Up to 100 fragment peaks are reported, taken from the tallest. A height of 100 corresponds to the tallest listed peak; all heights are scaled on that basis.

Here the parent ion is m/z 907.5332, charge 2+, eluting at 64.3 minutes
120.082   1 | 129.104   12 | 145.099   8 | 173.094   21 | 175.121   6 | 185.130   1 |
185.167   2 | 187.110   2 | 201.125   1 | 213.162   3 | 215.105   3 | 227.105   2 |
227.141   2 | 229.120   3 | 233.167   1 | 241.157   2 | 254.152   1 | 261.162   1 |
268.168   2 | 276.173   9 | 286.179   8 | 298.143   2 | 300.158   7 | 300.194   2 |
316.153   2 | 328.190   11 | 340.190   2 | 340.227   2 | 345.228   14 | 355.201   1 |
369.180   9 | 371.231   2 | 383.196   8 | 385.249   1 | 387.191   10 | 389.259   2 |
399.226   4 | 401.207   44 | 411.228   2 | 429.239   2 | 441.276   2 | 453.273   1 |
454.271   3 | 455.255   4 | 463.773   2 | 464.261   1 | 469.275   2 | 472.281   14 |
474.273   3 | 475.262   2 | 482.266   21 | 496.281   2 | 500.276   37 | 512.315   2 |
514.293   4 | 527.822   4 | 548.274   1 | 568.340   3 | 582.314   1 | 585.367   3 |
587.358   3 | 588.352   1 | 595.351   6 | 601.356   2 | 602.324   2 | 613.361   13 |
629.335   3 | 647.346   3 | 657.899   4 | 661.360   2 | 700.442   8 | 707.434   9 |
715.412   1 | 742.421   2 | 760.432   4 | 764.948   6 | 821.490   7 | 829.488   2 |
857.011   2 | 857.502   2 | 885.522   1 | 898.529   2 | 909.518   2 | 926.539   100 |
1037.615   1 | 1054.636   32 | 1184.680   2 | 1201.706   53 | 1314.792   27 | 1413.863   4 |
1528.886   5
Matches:
1. TALDVIFKPELLEGIR | secure, 99%
Modifications: none
Chemical formula: C84H140N20O24
Monoisotopic mass: 1813.0349 Da
Explained intensity: 86%
Bonds covered: 14 of 15
Protein: Xaa-Arg dipeptidase (PM20D2, Q8IYS1)
Observed mass: 1813.052 Da
Order not fixed by the main ion series: G14-I15
Peak identities: immonium F (120.08) | a2 (145.10) | b2 (173.09) | y1 (175.12) | internal AL (185.13) | internal VI-CO (185.17) | internal DV-CO (187.11) | internal LD-CO (201.13) | internal VI (213.16) | internal DV (215.11) | internal PE (227.11) | internal LD (229.12) | internal IF-CO (233.17) | internal IF (261.16) | b3-H2O (268.17) | internal FK (276.17) | b3 (286.18) | internal ALD (300.16) | internal LDV (328.19) | internal PEL (340.19) | y3 (345.23) | internal KPE (355.20) | b4-H2O (383.20) | internal IFK (389.26) | internal ALDV (399.23) | b4 (401.21) | internal LDVI (441.28) | internal PELL (453.27) | y8++ (463.77) | a5 (472.28) | y4 (474.27) | internal DVIF (475.26) | b5-H2O (482.27) | b5 (500.28) | y9++ (527.82) | a6 (585.37) | y5 (587.36) | b6-H2O (595.35) | y10++ (601.36) | b6 (613.36) | y11++ (657.90) | y6 (700.44) | y12++ (707.43) | b7-H2O (742.42) | b7 (760.43) | y13++ (764.95) | y14++ (821.49) | y7 (829.49) | y15++ (857.01) | precursor-H2O++ (898.53) | y8-NH3 (909.52) | y8 (926.54) | y9-NH3 (1037.62) | y9 (1054.64) | y10-NH3 (1184.68) | y10 (1201.71) | y11 (1314.79) | y12 (1413.86) | y13 (1528.89)

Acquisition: Source species: Homo sapiens. Precursors were fragmented using HCD.